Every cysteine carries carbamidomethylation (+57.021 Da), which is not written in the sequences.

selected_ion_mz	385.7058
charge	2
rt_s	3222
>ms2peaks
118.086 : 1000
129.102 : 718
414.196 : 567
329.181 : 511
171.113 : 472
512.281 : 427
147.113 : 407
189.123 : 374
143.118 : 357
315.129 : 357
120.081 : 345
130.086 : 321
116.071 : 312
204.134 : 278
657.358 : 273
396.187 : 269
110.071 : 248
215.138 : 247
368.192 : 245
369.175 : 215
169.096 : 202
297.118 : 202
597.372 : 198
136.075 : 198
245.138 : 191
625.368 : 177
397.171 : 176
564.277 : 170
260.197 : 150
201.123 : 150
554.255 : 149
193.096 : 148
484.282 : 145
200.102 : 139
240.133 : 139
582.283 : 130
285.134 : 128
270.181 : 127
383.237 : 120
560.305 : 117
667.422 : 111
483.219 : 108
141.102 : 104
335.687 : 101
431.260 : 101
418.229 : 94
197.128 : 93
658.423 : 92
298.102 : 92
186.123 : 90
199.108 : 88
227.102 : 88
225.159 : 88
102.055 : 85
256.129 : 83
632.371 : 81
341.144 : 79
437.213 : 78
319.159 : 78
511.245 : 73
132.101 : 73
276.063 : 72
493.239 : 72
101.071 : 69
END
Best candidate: QADVPAAV [99%]
Modifications: none
Chemical formula: C33H55N9O12
Calculated mass: 769.3970 Da
Explained intensity: 33%
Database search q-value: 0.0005
Protein match: Neuromodulin (GAP43, P17677)
Protein positions: 167-174
Taxon: Homo sapiens
Neutral mass: 769.397 Da
Peptide ends: one end was not made by the enzyme
Residues whose order the peaks leave open: Q1-A2
Explained peaks: 101.071 = a(1)+, 118.086 = y(1)+, 171.113 = y(2)-H2O+, 189.123 = y(2)+, 200.102 = b(2)+, 240.133 = int. PAA, 297.118 = b(3)-H2O+, 298.102 = b(3)-NH3+, 315.129 = b(3)+, 396.187 = b(4)-H2O+, 397.171 = b(4)-NH3+, 414.196 = b(4)+, 493.239 = b(5)-H2O+, 511.245 = b(5)+, 564.277 = b(6)-H2O+, 582.283 = b(6)+

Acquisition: In terms of species, the sample is from Homo sapiens. The digestion used trypsin. Precursor fragmentation: HCD.